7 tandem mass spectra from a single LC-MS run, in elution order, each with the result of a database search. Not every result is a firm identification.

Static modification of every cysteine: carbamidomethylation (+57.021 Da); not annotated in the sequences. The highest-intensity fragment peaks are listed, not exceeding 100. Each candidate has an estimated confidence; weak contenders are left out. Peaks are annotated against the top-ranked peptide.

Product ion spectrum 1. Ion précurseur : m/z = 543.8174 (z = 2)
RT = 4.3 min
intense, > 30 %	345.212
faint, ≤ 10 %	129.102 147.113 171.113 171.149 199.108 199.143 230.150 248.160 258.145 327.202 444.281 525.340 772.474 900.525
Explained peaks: no assignments
Possible peptides: no confident match

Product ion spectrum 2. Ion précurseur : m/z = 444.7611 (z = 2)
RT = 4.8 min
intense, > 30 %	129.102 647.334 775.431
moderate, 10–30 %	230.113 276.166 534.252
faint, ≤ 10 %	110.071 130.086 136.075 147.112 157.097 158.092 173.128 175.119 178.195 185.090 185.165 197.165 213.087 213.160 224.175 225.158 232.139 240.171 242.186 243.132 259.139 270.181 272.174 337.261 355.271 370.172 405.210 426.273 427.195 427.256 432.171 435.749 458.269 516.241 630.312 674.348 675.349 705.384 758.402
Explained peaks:
m/z 175.119: y1 +R
m/z 276.166: y2 +T
m/z 405.210: y3 +E
m/z 534.252: y4 +E
m/z 647.334: y5 +L
m/z 775.431: y6 +K
m/z 242.186: b2 +LK
m/z 355.271: b3 +L
m/z 158.092: y1-NH3
m/z 259.139: y2-NH3
m/z 516.241: y4-H2O
m/z 630.312: y5-NH3
m/z 758.402: y6-NH3
m/z 224.175: b2-H2O
m/z 225.158: b2-NH3
m/z 337.261: b3-H2O
m/z 243.132: int. LE
Possible peptides:
#1 LKLEETR	95%

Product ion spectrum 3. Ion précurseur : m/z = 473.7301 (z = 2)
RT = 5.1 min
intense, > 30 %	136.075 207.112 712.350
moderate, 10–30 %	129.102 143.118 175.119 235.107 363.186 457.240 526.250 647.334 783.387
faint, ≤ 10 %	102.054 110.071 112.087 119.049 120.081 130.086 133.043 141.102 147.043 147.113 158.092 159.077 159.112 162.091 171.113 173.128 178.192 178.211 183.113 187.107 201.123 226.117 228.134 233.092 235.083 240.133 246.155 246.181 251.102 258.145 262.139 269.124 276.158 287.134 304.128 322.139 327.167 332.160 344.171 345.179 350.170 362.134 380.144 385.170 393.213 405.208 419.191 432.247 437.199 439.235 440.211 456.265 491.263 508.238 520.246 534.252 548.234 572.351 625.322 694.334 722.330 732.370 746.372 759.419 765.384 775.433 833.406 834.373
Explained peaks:
m/z 147.113: y1 +K
m/z 276.158: y2 +E
m/z 258.145: b2 +KE
m/z 345.179: b3 +S
m/z 508.238: b4 +Y
m/z 129.102: y1-H2O
m/z 130.086: y1-NH3
m/z 240.133: b2-H2O
m/z 327.167: b3-H2O
m/z 362.134: int. ESY-H2O
m/z 380.144: int. ESY
m/z 102.054: E immonium
m/z 136.075: Y immonium
Possible peptides:
#1 KESYYEK	45%

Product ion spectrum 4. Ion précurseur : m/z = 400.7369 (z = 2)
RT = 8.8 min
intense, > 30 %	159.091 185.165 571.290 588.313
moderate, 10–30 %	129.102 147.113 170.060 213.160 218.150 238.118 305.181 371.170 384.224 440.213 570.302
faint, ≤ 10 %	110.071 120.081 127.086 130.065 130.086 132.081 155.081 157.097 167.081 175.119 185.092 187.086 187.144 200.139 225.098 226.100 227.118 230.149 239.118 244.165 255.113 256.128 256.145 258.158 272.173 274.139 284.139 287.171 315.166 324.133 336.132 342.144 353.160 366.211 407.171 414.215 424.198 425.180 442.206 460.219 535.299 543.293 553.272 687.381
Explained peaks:
m/z 147.113: y1 +K
m/z 218.150: y2 +A
m/z 305.181: y3 +S
m/z 588.313: y5 +WP
m/z 687.381: y6 +V
m/z 213.160: b2 +LV
m/z 129.102: y1-H2O
m/z 130.086: y1-NH3
m/z 200.139: y2-H2O
m/z 287.171: y3-H2O
m/z 384.224: y4-H2O
m/z 570.302: y5-H2O
m/z 571.290: y5-NH3
m/z 185.165: a2
m/z 157.097: int. PS-CO
m/z 167.081: int. PS-H2O
m/z 185.092: int. PS
m/z 238.118: int. PSA-H2O
m/z 256.128: int. PSA
m/z 256.145: int. WP-CO
m/z 284.139: int. WP
m/z 353.160: int. WPS-H2O
m/z 371.170: int. WPS
m/z 442.206: int. WPSA
m/z 159.091: W immonium
Possible peptides:
#1 LVWPSAK	70%

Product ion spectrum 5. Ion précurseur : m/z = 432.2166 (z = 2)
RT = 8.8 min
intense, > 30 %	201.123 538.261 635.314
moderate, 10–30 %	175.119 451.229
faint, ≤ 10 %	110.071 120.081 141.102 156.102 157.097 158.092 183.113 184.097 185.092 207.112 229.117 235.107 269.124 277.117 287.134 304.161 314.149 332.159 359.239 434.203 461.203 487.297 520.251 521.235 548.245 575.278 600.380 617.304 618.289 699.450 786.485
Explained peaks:
m/z 175.119: y1 +R
m/z 304.161: y2 +E
m/z 451.229: y3 +F
m/z 538.261: y4 +S
m/z 635.314: y5 +P
m/z 229.117: b2 +DI
m/z 158.092: y1-NH3
m/z 287.134: y2-NH3
m/z 434.203: y3-NH3
m/z 520.251: y4-H2O
m/z 521.235: y4-NH3
m/z 617.304: y5-H2O
m/z 618.289: y5-NH3
m/z 201.123: a2
m/z 157.097: int. PS-CO
m/z 185.092: int. PS
m/z 207.112: int. SF-CO
m/z 235.107: int. SF
m/z 277.117: int. FE
m/z 314.149: int. PSF-H2O
m/z 332.159: int. PSF
m/z 461.203: int. PSFE
m/z 120.081: F immonium
Possible peptides:
#1 DIPSFER	90%
Apparently also in the isolation window: FPAGHSVIQLAR, charge 3, m/z 432.58; its peaks: y3 359.239, y4 487.297, y5 600.380, y6 699.450, y7 786.485

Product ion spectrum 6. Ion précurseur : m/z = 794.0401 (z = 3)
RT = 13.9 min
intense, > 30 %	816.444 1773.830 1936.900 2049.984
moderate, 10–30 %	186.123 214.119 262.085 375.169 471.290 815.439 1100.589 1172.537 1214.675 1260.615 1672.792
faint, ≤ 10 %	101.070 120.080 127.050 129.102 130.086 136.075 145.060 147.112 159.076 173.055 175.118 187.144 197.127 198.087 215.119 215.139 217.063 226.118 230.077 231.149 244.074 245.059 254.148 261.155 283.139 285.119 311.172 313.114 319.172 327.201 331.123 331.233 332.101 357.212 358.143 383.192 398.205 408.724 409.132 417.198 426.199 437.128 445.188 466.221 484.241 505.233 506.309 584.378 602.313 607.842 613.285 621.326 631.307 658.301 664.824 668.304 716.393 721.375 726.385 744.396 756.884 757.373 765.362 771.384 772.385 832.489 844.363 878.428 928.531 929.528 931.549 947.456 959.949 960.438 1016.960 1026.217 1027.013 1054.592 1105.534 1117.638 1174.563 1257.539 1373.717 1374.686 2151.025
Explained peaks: no assignments
Possible peptides: not identified

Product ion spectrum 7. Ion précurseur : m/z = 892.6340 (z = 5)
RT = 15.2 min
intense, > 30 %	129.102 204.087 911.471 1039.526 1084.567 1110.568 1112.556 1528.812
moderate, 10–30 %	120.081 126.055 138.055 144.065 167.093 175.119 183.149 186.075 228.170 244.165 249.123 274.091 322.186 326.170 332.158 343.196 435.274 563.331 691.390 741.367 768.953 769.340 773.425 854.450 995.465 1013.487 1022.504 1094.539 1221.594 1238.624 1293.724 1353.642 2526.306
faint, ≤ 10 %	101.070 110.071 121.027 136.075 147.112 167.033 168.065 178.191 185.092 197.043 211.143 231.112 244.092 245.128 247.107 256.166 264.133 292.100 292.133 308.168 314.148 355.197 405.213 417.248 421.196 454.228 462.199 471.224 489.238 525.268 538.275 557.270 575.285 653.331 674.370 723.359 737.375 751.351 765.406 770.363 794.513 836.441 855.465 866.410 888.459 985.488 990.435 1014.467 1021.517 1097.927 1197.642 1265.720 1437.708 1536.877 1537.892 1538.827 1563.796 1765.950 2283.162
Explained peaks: no assignments
Possible peptides: none found

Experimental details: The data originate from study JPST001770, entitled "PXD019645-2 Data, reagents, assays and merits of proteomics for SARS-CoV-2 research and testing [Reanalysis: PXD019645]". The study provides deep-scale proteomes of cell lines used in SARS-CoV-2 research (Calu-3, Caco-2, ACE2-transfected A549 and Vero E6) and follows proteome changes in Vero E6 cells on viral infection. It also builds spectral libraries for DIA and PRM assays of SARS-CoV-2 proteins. Cell line proteomes, deep-scale with peptide fractionation; LC-MS/MS on an Orbitrap Fusion Lumos; reanalysed with MaxQuant. Peptides were produced with trypsin as the protease. Mass spectrometer used: Orbitrap Fusion Lumos.